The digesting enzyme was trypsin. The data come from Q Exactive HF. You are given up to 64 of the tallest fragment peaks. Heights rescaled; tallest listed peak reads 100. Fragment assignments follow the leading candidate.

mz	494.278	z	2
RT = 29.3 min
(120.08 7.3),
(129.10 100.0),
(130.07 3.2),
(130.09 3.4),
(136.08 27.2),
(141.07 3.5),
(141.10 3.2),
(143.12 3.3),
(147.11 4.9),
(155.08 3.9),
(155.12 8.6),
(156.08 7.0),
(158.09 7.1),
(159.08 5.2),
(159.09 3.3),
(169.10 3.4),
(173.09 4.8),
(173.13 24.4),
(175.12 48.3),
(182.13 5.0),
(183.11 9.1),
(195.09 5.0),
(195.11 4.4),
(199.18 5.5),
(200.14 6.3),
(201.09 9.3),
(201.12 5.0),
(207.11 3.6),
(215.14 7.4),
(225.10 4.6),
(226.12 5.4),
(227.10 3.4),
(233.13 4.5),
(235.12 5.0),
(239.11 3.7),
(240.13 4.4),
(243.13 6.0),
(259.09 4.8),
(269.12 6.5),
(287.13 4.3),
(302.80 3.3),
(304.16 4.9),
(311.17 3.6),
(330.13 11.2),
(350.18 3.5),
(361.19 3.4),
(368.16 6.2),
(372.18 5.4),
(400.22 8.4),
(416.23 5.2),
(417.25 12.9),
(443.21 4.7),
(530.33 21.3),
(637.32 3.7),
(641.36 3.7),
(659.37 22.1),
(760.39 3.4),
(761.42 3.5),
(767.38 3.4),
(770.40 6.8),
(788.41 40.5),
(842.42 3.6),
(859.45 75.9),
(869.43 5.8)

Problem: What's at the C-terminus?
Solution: It is arginine (R).

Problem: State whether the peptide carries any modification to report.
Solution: No, nothing to report.

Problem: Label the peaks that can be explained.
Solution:
ion	m/z
y1+ +R	175.12
y2+ +E	304.16
y3+ +L	417.25
y4+ +I	530.33
y5+ +E	659.37
y6+ +E	788.41
y7+ +A	859.45
b2+ +KA	200.14
y1-NH3+	158.09
y2-NH3+	287.13
y3-NH3+	400.22
y5-H2O+	641.36
y7-NH3+	842.42
b2-H2O+	182.13
b2-NH3+	183.11
b3-H2O+	311.17
int. AE-CO	173.09
int. AE	201.09
int. EI-CO	215.14
int. EI	243.13
int. EE	259.09
int. AEE	330.13
int. EEI	372.18
int. AEEI	443.21

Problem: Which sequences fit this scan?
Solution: KAEEILER (almost certain)

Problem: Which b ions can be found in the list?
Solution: b2.

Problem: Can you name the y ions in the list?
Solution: y1, y2, y3, y4, y5, y6 and y7.

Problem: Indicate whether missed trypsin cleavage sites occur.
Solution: 1 (after K1).